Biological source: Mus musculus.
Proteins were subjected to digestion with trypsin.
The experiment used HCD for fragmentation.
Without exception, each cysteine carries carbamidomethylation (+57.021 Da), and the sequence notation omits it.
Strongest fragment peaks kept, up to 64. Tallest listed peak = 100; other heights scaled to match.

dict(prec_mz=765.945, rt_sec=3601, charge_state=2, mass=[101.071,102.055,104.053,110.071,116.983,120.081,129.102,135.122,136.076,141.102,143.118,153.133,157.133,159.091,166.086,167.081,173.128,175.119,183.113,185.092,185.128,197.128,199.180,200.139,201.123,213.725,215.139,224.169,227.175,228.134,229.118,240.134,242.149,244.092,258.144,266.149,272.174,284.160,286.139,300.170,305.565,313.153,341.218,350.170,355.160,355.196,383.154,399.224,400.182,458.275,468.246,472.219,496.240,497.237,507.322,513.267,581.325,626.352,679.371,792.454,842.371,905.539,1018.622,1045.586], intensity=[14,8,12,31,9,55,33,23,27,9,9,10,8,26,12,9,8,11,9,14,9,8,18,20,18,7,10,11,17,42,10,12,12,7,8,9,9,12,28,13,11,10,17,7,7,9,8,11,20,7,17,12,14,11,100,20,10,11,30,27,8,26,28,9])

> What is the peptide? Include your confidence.
GDINILLIGDPSVAK(+6.02)
Match confidence: 99%

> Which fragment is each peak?
135.122 [y1-H2O], 153.133 [y1], 224.169 [y2], 258.144 [a3], 266.149 [int. PSV-H2O], 284.160 [int. PSV], 286.139 [b3], 341.218 [int. INI], 355.196 [int. PSVA], 383.154 [b4-NH3], 399.224 [int. LIGD], 400.182 [b4], 496.240 [b5-NH3], 507.322 [y5], 513.267 [b5], 626.352 [b6], 679.371 [y7], 792.454 [y8], 905.539 [y9], 1018.622 [y10]

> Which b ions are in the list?
b3, b4, b5 and b6.

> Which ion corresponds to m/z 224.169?
Peak at m/z 224.169, assigned y2: the last 2 residues (AK), charge 1+.